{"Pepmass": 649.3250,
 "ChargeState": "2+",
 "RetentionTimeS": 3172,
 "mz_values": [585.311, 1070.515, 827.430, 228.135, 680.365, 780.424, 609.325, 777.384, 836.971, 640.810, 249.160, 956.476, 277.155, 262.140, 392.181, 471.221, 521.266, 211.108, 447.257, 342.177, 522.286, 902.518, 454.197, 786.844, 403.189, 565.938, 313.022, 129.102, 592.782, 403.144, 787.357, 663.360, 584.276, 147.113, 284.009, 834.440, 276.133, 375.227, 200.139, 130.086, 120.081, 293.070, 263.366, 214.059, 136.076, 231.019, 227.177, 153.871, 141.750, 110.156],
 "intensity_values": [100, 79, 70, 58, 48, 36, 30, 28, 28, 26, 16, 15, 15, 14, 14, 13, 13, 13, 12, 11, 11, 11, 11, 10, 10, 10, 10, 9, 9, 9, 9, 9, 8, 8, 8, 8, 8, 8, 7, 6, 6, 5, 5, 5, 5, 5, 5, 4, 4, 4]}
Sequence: LNNQ(+0.98)FASFIDK (99%)
Mods: deamidation on Q4 | Precursor mass error: +0.3 ppm | Explained intensity: 53% | Cleavages seen: 10 of 10 | Neutral mass: 1296.635 Da | Order taken from the database: none
Marked peaks:
1070.515 → y9
827.430 → y7
228.135 → b2
680.365 → y6
609.325 → y5
640.810 → precursor-17^2
956.476 → y8
262.140 → y2
471.221 → b4
211.108 → b2-17
342.177 → b3
522.286 → y4
454.197 → b4-17
129.102 → y1-18
592.782 → y10^2
584.276 → y10-17^2
147.113 → y1
375.227 → y3
200.139 → a2
130.086 → y1-17
120.081 → imm. F

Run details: The sample analysed here came from Homo sapiens. The fragments were produced by HCD.